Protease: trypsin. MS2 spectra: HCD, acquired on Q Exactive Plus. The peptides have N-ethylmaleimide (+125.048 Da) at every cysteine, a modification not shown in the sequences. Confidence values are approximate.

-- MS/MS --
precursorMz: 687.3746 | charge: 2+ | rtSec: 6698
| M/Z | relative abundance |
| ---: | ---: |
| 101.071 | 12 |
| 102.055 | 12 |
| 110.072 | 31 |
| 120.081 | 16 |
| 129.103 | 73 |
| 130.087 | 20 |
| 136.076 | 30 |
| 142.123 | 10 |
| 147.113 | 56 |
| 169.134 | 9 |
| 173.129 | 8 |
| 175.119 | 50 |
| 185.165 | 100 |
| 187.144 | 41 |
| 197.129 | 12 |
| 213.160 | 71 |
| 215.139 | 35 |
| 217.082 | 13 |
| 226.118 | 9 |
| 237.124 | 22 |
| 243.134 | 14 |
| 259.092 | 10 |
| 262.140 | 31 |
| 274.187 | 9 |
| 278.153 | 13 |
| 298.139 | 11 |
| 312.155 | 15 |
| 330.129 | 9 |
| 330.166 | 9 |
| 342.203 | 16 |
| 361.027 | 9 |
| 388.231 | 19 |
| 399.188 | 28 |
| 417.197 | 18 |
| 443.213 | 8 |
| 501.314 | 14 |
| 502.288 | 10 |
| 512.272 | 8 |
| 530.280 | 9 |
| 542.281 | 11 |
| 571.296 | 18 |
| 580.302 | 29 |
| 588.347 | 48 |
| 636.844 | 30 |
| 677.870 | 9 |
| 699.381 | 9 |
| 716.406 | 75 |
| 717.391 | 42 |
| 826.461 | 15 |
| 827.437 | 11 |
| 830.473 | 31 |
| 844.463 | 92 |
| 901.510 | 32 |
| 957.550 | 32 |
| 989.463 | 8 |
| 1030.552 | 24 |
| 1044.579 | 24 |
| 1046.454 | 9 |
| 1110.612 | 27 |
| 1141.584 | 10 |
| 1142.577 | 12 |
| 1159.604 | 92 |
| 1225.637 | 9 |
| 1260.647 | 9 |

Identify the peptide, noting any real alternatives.
LTDSLQQSLNVR (prob. 0.99)

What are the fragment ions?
{"175.119": "y1", "274.187": "y2", "388.231": "y3", "501.314": "y4", "588.347": "y5", "716.406": "y6", "844.463": "y7", "957.550": "y8", "1044.579": "y9", "1159.604": "y10", "580.302": "y10++", "1260.647": "y11", "215.139": "b2", "330.166": "b3", "417.197": "b4", "530.280": "b5", "699.381": "y6-NH3", "826.461": "y7-H2O", "827.437": "y7-NH3", "1141.584": "y10-H2O", "1142.577": "y10-NH3", "571.296": "y10-H2O++", "197.129": "b2-H2O", "312.155": "b3-H2O", "399.188": "b4-H2O", "512.272": "b5-H2O", "187.144": "a2", "502.288": "a5", "217.082": "internal TD", "101.071": "imm. Q"}

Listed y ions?
y1, y2, y3, y4, y5, y6, y7, y8, y9, y10 and y11.

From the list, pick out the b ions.
b2, b3, b4 and b5.

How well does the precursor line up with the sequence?
Referenced to the computed m/z of 687.3728, the error is +2.6 ppm.

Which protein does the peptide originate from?
Pericentrin-like protein, isoform F (Plp, Q400N2), residues 697 to 708.